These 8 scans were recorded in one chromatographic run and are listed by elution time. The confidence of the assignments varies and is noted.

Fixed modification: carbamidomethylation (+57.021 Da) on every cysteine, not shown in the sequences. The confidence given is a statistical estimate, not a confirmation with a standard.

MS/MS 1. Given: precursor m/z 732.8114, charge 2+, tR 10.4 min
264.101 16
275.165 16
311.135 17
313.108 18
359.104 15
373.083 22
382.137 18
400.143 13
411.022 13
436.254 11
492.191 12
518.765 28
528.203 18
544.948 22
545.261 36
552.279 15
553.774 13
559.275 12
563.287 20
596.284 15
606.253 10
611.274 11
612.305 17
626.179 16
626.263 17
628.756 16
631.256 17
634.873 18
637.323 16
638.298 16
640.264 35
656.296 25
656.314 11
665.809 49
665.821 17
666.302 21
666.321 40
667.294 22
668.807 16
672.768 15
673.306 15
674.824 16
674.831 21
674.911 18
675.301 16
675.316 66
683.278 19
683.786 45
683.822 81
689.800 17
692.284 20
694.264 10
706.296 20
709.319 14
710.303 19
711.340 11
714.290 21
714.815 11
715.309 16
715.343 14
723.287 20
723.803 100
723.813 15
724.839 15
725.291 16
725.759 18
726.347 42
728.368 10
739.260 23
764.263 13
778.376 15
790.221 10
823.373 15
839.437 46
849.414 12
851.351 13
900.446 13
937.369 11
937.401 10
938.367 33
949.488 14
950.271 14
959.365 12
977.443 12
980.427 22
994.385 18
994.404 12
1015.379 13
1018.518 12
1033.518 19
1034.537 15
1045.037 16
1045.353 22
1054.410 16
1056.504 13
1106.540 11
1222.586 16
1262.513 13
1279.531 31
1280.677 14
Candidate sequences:
* ENSS[+79.9663]QIAQDHQK	good
* ENS[+79.9663]SQIAQDHQK	speculative
Bonds covered: 4 of 11
Neutral mass: 1463.608 Da
Order not shown by the fragments: E1-N2, S3-Q5, A7-Q8, D9-K12
Annotation (top candidate): 400.143 [b4-H3PO4]; 518.765 [y9-H3PO4++]; 528.203 [b5-H3PO4]; 611.274 [y10++]; 626.179 [b5]; 638.298 [y5-NH3]; 683.822 [precursor-H3PO4++]; 709.319 [y6-NH3]; 723.803 [precursor-H2O++]; 726.347 [y6]; 739.260 [b6]; 839.437 [y7]; 938.367 [b8]; 949.488 [y8-H2O]

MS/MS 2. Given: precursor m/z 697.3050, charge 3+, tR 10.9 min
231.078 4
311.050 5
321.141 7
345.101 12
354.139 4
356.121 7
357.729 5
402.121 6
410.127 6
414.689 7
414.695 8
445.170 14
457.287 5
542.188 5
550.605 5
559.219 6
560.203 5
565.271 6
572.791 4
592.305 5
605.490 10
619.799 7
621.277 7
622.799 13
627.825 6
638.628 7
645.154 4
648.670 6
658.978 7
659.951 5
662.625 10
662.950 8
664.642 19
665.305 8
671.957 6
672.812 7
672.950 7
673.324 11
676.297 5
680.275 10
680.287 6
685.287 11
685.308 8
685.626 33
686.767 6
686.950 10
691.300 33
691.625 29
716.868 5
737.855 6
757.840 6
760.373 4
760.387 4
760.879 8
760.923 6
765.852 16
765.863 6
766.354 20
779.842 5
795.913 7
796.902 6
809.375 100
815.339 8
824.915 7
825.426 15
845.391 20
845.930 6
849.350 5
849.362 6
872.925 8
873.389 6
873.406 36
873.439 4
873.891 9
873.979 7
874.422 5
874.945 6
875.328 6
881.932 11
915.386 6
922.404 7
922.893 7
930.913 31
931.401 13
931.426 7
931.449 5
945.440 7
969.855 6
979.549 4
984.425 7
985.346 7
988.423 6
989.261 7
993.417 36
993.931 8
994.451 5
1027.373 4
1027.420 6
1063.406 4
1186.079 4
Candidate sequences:
* GDDGGASFVKSCT[+79.9663]VHM[+15.9949]LGR	speculative
* GDDGGASFVKS[+79.9663]CTVHM[+15.9949]LGR	speculative
* NDNGASGQTSESIKKS[+79.9663]EEK at M+1	speculative
Neutral mass: 2088.893 Da
Annotation (top candidate): 345.101 [b4]; 402.121 [b5]; 542.188 [b7-H2O]; 560.203 [b7]; 664.642 [precursor-H3PO4+++]; 691.300 [precursor-H2O+++]; 691.625 [precursor-NH3+++]; 716.868 [y12-H3PO4++]; 760.373 [y13-H3PO4++]; 765.852 [y12++]; 766.354 [y12++ iso1]; 795.913 [y14-H3PO4++]; 809.375 [y13++]; 873.389 [y15++]; 873.891 [y15++ iso1]

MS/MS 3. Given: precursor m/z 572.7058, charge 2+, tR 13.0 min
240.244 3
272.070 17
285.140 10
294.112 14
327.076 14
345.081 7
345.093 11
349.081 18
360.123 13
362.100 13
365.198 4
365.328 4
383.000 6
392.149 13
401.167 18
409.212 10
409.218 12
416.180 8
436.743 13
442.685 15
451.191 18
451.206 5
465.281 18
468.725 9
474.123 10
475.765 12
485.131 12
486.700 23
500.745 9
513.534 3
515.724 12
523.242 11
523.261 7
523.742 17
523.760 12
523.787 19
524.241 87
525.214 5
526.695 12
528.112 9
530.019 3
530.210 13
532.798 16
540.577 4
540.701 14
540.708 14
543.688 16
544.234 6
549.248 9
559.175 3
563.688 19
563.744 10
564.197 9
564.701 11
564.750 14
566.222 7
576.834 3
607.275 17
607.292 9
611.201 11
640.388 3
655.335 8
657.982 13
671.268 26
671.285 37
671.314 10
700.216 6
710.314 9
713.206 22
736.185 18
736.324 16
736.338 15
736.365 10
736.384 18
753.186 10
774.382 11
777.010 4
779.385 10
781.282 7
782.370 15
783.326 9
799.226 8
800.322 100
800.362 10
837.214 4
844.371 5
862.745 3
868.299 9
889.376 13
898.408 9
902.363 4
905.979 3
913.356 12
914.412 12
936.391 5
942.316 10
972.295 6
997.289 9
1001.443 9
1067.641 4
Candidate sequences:
* Y[+79.9663]TEM[+15.9949]DYAR	firm
Bonds covered: 5 of 7
Neutral mass: 1143.397 Da
Order not shown by the fragments: Y6-R8
Annotation: 327.076 [b2-H2O]; 345.081 [b2]; 392.149 [y6-NH3++]; 409.218 [y3]; 442.685 [y7-NH3++]; 451.191 [y7++]; 474.123 [b3]; 524.241 [y4]; 540.701 [precursor-CH4SO++]; 564.197 [precursor-NH3++]; 564.701 [precursor-NH3++ iso1]; 671.285 [y5]; 736.185 [b5]; 736.324 [y6-CH4SO]; 800.322 [y6]

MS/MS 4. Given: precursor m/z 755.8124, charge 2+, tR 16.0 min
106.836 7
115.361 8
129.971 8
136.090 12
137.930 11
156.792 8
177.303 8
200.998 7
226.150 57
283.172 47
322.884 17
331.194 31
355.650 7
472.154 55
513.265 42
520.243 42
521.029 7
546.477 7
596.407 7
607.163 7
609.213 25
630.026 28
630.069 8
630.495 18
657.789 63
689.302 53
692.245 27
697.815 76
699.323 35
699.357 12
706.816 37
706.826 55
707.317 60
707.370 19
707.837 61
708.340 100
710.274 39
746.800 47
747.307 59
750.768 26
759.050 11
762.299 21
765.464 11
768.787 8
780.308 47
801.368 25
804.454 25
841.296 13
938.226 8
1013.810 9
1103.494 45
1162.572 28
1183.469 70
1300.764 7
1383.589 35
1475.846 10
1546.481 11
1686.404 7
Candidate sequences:
* VY[+79.9663]EHTS[+79.9663]RFSPK	tentative
* VY[+79.9663]EHTSRFS[+79.9663]PK	speculative
Neutral mass: 1509.610 Da
Annotation (top candidate): 331.194 [y3]; 472.154 [b3]; 520.243 [y8++]; 609.213 [b4]; 692.245 [b5-H2O]; 706.826 [precursor-H3PO4++]; 746.800 [precursor-H2O++]; 747.307 [precursor-NH3++]; 801.368 [y6]; 804.454 [y7-H3PO4]

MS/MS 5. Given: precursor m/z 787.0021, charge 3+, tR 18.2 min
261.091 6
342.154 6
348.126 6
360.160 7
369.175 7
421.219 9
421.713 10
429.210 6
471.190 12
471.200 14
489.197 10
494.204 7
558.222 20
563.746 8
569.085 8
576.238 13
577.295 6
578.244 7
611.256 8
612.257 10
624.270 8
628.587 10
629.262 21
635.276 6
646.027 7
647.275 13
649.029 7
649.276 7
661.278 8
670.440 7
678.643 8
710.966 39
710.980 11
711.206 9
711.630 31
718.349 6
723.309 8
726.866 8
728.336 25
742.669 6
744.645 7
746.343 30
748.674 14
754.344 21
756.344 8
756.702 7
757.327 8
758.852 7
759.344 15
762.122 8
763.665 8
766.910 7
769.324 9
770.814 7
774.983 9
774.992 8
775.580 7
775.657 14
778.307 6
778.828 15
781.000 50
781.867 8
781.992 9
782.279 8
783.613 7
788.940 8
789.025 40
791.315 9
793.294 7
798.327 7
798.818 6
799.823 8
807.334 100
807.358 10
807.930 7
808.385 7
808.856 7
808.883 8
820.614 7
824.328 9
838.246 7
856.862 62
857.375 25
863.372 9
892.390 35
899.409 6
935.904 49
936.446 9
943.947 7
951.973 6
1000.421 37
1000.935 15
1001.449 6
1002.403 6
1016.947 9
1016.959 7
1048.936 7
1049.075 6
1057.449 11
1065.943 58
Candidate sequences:
* EVMESAVGNSSGSGQNEES[+79.9663]PRK	fair
* EVMESAVGNSSGS[+79.9663]GQNEESPRK	speculative
Neutral mass: 2357.984 Da
Annotation (top candidate): 261.091 [internal-ME]; 342.154 [b3-H2O]; 348.126 [internal-MES]; 360.160 [b3]; 421.219 [y7-H3PO4++]; 471.190 [b4-H2O]; 489.197 [b4]; 558.222 [b5-H2O]; 576.238 [b5]; 629.262 [b6-H2O]; 647.275 [b6]; 710.966 [y20+++]; 718.349 [a7]; 728.336 [b7-H2O]; 746.343 [b7]; 754.344 [precursor-H3PO4+++]; 778.828 [y14++]; 781.000 [precursor-H2O+++]; 798.327 [y15-H2O++]; 798.818 [y15-NH3++]; 807.334 [y15++]; 856.862 [y16++]; 892.390 [y17++]; 899.409 [b9-H2O]; 935.904 [y18++]; 1000.421 [y19++]; 1016.947 [y20-H3PO4++]; 1057.449 [y20-NH3++]; 1065.943 [y20++]

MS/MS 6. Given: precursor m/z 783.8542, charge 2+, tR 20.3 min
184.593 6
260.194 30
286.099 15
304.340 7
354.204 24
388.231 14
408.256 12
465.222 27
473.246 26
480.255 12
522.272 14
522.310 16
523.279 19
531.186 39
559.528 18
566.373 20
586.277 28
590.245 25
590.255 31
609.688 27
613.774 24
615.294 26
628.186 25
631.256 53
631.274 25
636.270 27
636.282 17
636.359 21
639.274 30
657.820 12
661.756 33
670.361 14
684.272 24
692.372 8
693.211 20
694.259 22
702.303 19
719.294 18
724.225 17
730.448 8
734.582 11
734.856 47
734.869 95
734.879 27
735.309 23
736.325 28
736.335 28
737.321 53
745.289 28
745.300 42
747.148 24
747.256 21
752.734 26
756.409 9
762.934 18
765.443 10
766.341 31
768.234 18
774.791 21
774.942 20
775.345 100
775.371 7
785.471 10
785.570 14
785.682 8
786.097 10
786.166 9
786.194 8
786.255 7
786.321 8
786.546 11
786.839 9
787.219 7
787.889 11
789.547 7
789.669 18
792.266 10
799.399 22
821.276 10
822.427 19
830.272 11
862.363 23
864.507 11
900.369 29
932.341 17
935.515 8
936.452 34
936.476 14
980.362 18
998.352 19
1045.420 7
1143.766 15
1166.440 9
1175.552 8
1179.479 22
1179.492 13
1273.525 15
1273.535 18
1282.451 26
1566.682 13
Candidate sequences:
* HRLDLGEDY[+79.9663]PSGK	firm
Bonds covered: 6 of 12
Neutral mass: 1565.694 Da
Order not shown by the fragments: H1-R2, L3-D4, E7-D8, P10-K13
Annotation: 522.272 [b4]; 590.245 [b9++]; 631.256 [y5]; 692.372 [b6]; 734.869 [precursor-H3PO4++]; 775.345 [precursor-NH3++]; 932.341 [y8]; 936.452 [b8]; 1045.420 [y9]; 1179.479 [b9]; 1273.535 [y11]; 1566.682 [precursor]

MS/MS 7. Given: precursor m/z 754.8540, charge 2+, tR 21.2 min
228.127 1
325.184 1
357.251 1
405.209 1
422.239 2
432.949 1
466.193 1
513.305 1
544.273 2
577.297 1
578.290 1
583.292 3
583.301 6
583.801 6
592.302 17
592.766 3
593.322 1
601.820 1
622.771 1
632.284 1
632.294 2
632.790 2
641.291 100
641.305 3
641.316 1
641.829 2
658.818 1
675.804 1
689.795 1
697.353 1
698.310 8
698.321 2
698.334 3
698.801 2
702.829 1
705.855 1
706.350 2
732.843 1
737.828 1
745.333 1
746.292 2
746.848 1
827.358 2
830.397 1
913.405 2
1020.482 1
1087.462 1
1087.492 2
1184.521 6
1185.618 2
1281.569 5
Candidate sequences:
* INPPSSGGTSSS[+79.9663]PIK	fair
* INPPSSGGTSS[+79.9663]SPIK	speculative
* INPPSSGGTS[+79.9663]SSPIK	speculative
Neutral mass: 1507.693 Da
Annotation (top candidate): 325.184 [b3]; 357.251 [y3]; 405.209 [b4-NH3]; 422.239 [b4]; 513.305 [y5-H3PO4]; 578.290 [b6-H2O]; 592.302 [y13-H3PO4++]; 592.766 [y12++]; 632.284 [y13-H2O++]; 632.790 [y13-H2O++ iso1]; 641.291 [y13++]; 689.795 [y14-NH3++]; 698.310 [y6]; 705.855 [precursor-H3PO4++]; 913.405 [y9]; 1087.462 [y11]; 1184.521 [y12]; 1281.569 [y13]

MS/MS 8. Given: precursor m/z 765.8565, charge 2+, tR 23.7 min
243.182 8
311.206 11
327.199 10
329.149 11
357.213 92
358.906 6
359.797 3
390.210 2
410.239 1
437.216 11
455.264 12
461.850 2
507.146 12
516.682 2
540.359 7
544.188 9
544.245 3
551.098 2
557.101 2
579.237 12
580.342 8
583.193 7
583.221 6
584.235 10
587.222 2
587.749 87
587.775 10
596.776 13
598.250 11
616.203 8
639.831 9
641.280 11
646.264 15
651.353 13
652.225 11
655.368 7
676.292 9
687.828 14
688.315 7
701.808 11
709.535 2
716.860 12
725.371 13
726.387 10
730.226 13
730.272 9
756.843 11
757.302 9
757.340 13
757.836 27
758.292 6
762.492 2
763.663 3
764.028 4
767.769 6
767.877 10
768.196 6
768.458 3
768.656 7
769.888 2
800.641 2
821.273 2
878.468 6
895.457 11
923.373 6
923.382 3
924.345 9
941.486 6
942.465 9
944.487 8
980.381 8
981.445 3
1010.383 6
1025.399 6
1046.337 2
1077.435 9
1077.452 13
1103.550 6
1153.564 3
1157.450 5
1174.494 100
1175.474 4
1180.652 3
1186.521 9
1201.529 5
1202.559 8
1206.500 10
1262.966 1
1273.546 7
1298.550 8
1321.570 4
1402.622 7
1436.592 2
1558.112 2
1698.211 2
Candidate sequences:
* KLDPPGGQFY[+79.9663]NSK	fair
* KLDPPGGQFYNS[+79.9663]K	speculative
Neutral mass: 1529.698 Da
Annotation (top candidate): 357.213 [b3]; 437.216 [internal-PPGGQ]; 579.237 [y10-NH3++]; 587.749 [y10++]; 701.808 [y12++]; 716.860 [precursor-H3PO4++]; 756.843 [precursor-H2O++]; 757.340 [precursor-NH3++]; 923.373 [y7]; 980.381 [y8]; 1077.435 [y9]; 1157.450 [y10-NH3]; 1174.494 [y10]; 1402.622 [y12]

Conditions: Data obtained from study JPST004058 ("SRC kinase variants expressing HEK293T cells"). Source species: Homo sapiens. Digestion of the proteins employed trypsin.